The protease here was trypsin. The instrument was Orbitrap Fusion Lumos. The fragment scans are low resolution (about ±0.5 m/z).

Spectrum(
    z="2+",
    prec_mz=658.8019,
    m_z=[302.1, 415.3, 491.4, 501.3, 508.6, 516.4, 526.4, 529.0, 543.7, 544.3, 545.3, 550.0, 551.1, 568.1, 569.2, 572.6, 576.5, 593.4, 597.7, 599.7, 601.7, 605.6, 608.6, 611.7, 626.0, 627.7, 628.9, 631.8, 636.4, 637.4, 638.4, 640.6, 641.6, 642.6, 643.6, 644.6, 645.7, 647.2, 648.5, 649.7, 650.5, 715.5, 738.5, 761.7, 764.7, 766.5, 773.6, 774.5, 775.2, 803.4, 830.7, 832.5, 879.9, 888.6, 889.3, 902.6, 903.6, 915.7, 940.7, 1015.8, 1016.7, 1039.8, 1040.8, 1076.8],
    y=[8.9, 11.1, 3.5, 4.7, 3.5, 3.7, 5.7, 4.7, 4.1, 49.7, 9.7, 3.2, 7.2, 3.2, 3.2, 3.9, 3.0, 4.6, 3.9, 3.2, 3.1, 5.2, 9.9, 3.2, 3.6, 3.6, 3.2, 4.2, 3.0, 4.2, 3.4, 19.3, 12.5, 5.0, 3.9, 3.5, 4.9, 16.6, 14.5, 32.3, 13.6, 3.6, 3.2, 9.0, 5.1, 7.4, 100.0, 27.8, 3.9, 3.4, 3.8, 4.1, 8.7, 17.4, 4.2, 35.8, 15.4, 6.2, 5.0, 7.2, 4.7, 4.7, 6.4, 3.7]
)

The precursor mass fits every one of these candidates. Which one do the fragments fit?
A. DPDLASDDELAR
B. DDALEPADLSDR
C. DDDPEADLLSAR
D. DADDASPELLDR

Choose B, DDALEPADLSDR.

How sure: near certain, 99%
Peak labels:
b3 302.1
b4 415.3
a5 516.4
b5-18 526.4
b5 544.3
b5 M+1 545.3
y5 605.6
p-18^2 649.7
y7 773.6
y7 M+1 774.5
y8 902.6
y8 M+1 903.6
b9 940.7
y9 1015.8
y9 M+1 1016.7